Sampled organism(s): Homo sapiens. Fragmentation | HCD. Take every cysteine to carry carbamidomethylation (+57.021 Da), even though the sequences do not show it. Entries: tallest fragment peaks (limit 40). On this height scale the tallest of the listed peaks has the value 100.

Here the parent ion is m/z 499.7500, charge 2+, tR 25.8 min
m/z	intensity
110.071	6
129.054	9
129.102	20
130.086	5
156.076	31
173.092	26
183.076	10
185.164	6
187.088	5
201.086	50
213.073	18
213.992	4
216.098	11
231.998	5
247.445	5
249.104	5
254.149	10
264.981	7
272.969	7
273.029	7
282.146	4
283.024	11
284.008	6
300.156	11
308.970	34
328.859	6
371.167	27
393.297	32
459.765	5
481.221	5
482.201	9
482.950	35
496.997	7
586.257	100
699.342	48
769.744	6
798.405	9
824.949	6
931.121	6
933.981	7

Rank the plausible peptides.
{"EAVLSQSQH": "confident"}

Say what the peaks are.
110.07 immonium H
156.08 y1
173.09 a2
183.08 b2-H2O
201.09 b2
216.10 int(SQ)
282.15 b3-H2O
300.16 b3
371.17 y3
482.20 y4-NH3
586.26 y5
699.34 y6
798.41 y7

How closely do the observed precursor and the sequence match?
Using the theoretical m/z of 499.7487, one obtains an error of +2.6 ppm.

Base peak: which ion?
The ion y5 gives the peak at m/z 586.257; it corresponds to the last 5 residues (SQSQH), charge 1+.

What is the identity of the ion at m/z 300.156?
That's b3 at m/z 300.156, in other words the first 3 residues (EAV), charge 1+.